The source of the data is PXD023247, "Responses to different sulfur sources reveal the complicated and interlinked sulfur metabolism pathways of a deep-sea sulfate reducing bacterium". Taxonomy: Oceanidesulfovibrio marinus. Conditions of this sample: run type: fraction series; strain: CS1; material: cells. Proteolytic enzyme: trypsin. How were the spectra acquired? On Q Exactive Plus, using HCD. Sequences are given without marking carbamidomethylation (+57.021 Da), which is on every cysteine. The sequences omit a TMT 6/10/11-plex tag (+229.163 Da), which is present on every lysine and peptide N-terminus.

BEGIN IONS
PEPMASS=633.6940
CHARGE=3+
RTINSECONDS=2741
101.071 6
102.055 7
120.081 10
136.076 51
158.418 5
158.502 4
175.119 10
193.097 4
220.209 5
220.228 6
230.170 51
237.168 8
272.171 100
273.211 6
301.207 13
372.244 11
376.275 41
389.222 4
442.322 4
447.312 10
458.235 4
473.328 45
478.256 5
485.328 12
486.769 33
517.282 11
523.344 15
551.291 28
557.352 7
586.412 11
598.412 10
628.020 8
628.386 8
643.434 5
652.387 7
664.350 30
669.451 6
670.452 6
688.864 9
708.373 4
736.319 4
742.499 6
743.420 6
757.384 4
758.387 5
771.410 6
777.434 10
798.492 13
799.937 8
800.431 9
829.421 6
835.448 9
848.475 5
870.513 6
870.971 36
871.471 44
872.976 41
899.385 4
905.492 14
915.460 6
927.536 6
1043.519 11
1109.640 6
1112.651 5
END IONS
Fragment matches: no assignments
Ranking: no reliable match